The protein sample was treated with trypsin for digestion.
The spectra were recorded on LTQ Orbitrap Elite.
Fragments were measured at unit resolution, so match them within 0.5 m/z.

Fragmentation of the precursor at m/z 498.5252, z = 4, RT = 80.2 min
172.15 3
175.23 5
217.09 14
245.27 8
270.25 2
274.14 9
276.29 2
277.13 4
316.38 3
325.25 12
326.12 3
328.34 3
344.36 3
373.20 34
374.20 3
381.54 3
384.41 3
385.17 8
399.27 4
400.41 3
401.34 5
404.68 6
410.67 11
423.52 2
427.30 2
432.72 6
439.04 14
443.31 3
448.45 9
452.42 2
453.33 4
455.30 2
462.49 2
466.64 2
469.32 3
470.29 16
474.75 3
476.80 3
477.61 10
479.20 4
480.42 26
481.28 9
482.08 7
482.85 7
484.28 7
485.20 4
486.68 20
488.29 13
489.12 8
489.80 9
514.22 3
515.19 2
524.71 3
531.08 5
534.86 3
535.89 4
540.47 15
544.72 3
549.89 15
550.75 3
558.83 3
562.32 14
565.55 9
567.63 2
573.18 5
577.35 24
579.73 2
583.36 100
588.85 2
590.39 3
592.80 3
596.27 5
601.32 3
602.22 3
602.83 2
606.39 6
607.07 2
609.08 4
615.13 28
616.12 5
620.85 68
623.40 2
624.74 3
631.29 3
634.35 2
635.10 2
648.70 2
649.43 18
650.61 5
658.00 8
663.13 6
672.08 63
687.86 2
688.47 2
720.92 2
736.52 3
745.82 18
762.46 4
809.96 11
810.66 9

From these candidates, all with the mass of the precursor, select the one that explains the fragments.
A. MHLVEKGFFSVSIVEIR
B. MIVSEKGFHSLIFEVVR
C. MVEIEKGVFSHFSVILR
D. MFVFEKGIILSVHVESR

B fits best. Per candidate, the matched b and y ions number 6 for A, 27 for B, 11 for C and 8 for D.

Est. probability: 99%
Assignments: a2 217.09; b2 245.27; y2 274.14; y5++ 325.25; y3 373.20; y3 isotope 374.20; b12+++ 448.45; b14+++ 540.47; y15+++ 583.36; y16+++ 620.85; y5 649.43; y5 isotope 650.61; b12++ 672.08; b6 688.47; b13++ 745.82; y6 762.46; b14++ 809.96